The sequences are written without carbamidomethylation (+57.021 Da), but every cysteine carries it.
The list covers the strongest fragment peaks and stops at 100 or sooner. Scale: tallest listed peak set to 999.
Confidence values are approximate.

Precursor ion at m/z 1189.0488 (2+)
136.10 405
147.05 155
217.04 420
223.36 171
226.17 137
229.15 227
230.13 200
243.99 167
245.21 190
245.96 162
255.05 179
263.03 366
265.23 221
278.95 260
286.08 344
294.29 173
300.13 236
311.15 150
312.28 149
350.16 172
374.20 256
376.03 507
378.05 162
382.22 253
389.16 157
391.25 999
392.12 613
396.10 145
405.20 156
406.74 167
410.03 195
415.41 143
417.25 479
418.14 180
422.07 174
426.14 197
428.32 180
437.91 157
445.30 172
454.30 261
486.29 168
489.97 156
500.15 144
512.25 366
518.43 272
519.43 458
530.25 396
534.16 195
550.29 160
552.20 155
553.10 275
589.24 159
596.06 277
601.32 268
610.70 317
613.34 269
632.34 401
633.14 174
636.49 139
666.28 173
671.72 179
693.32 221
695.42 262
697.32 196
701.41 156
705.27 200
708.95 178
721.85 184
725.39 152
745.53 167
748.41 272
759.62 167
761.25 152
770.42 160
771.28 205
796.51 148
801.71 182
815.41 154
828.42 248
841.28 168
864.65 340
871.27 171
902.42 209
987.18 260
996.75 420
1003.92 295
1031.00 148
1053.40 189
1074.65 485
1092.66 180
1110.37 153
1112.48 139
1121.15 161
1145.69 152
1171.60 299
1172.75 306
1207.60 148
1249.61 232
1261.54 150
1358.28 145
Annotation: 147.05 -> y(1), 294.29 -> y(2), 391.25 -> y(3), 519.43 -> y(5), 632.34 -> y(6), 745.53 -> y(7), 229.15 -> b(2), 376.03 -> b(3), 725.39 -> b(6), 374.20 -> y(3)-NH3, 445.30 -> y(4)-NH3, 697.32 -> a(6), 136.10 -> Y immonium
Proposed peptides: {"IDM[Oxidation]YADGTQDLMMMIIGAPFK": 0.35, "IDMYADGTQDLM[Oxidation]MMIIGAPFK": 0.25, "IDMYADGTQDLMM[Oxidation]MIIGAPFK": 0.25, "IDMYADGTQDLMMM[Oxidation]IIGAPFK": 0.15}
Observed mass: 2376.083 Da

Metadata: The biological material was derived from Rattus norvegicus. Experimental condition: material: cortical neuron lysate; time: 7 days in vitro; extract: GST-14-3-3 epsilon pull-down. The digestion used trypsin. Acquisition instrument: Orbitrap Fusion. Expect fragment mass errors of up to 0.5 m/z.